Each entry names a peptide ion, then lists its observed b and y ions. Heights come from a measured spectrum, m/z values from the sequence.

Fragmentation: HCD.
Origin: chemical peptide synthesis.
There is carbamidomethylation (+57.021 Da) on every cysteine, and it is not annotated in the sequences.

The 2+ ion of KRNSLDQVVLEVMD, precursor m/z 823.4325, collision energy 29
265.085 27.0 y2
364.154 8.0 y3
421.728 4.0 b7^2
471.262 24.0 b8^2
493.196 3.0 y4
520.796 32.0 b9^2
577.338 26.0 b10^2
599.362 3.0 b5
606.280 3.0 y5
641.859 100.0 b11^2
691.394 52.0 b12^2
705.349 1.0 y6
714.389 15.0 b6
756.914 11.0 b13^2
842.448 6.0 b7
941.516 16.0 b8
1040.585 22.0 b9
1153.669 14.0 b10
1282.711 15.0 b11
1381.780 5.0 b12

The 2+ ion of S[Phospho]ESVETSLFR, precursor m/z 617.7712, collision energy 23
175.119 15.0 y1
297.048 20.0 b2
322.187 11.0 y2
384.080 18.0 b3
483.149 8.0 b4
522.303 17.0 y4
612.191 6.0 b5
623.351 42.0 y5
752.394 100.0 y6
851.462 34.0 y7
938.494 38.0 y8

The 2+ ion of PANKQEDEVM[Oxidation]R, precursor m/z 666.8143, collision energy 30
169.097 33.3 b2
175.119 22.2 y1
283.140 66.7 b3
322.154 11.1 y2
411.235 44.4 b4
421.223 11.1 y3
525.748 16.7 y8^2
539.294 27.8 b5
550.265 38.9 y4
582.769 77.8 y9^2
618.288 50.0 y10^2
665.292 22.2 y5
668.336 11.1 b6
783.363 27.8 b7
794.335 61.1 y6
912.406 11.1 b8
922.393 100.0 y7
1011.474 5.6 b9
1050.488 27.8 y8
1164.531 16.7 y9

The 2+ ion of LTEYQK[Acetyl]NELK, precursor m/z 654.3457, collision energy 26
147.113 19.0 y1
215.139 46.0 b2
260.197 17.0 y2
344.182 17.0 b3
389.239 7.0 y3
401.227 7.0 y6^2
482.759 21.0 y7^2
503.282 31.0 y4
507.245 7.0 b4
547.280 12.0 y8^2
581.293 1.0 b9^2
597.804 33.0 y9^2
635.304 5.0 b5
673.388 55.0 y5
801.446 54.0 y6
805.409 4.0 b6
919.452 2.0 b7
964.510 99.0 y7
1048.495 6.0 b8
1093.552 100.0 y8
1161.579 3.0 b9
1194.600 27.0 y9

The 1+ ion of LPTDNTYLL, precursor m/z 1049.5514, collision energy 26
211.144 6.0 b2
245.186 1.0 y2
312.192 5.0 b3
408.249 2.0 y3
427.219 18.0 b4
541.262 30.0 b5
623.340 2.0 y5
642.309 55.0 b6
738.367 3.0 y6
805.373 100.0 b7
839.415 3.0 y7
918.457 100.0 b8
936.467 33.0 y8

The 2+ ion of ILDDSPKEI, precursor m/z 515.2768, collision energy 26
132.102 4.0 y1
227.175 34.0 b2
342.202 6.0 b3
389.239 2.0 y3
449.729 3.0 b8^2
457.229 2.0 b4
458.735 4.0 y8^2
486.292 13.0 y4
544.261 1.0 b5
573.324 10.0 y5
688.351 13.0 y6
769.409 1.0 b7
803.378 100.0 y7
898.452 7.0 b8
916.462 34.0 y8